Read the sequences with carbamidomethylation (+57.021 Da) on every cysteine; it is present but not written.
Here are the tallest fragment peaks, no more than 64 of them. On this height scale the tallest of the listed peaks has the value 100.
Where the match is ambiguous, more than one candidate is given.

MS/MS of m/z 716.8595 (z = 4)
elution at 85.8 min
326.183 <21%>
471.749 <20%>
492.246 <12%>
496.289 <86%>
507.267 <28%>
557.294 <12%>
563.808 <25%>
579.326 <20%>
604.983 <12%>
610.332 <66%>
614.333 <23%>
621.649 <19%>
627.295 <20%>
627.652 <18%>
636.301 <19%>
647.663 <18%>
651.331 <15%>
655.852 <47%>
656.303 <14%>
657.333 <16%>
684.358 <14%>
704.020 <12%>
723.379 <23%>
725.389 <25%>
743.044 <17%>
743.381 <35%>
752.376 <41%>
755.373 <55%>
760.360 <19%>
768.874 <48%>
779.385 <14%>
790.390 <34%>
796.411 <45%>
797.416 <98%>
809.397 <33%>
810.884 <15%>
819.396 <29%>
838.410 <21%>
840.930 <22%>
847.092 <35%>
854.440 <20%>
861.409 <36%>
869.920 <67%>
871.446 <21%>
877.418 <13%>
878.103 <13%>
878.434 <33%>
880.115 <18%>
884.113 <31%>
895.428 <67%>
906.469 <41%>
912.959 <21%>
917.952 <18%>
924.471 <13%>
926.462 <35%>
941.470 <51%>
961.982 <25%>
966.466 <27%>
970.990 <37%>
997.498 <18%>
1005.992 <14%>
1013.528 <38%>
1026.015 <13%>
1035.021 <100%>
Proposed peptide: ITGDVASVQAAITTGAHFAEQWNGLVAH 0.90
Chemical formula: C127H194N36O40
Theoretical neutral mass: 2863.4253 Da
Error: -5.7 ppm
Cleavages seen: 15 of 27
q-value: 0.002
Source protein: Bacterial microcompartment shell protein PduK (pduK, Q9XDN6)
Protein's organism: Salmonella typhimurium
Stretches of unproven order: I1-T2, G3-A6, S7-Q9, G15-H17, F18-A19, G24-L25, V26-H28
Matched peaks: [(1035.021, "b21++"), (797.416, "b17++"), (496.289, "y5"), (869.920, "y16++"), (610.332, "y6"), (768.874, "y14++"), (796.411, "y7"), (906.469, "b19++"), (1013.528, "b11"), (970.990, "b20++"), (861.409, "y16-NH3++"), (926.462, "y17++"), (884.113, "y26+++"), (819.396, "y15++"), (961.982, "y18++"), (725.389, "b8-H2O"), (871.446, "b9"), (326.183, "y3"), (760.360, "y14-NH3++"), (917.952, "y17-NH3++"), (997.498, "y19++"), (810.884, "y15-NH3++"), (779.385, "y7-NH3"), (1026.015, "b21-H2O++"), (924.471, "y8"), (557.294, "b6")]

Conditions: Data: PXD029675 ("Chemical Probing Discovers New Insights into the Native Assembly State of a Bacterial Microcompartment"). The origin of the sample is Salmonella enterica subsp. enterica serovar Typhimurium str. LT2. Chemical probes were used to study the native assembly state of a bacterial microcompartment from Salmonella typhimurium LT2. Purified microcompartments were cross-linked with DSSO and analysed by cross-linking mass spectrometry to map protein-protein interactions among shell and cargo proteins. The runs are search results of one cross-linked sample acquired with different fragmentation strategies. Experimental condition: strain: LT2; treatment: DSSO cross-linker. The proteins were cleaved with trypsin. MS/MS on Orbitrap Fusion Lumos, fragmentation by CID.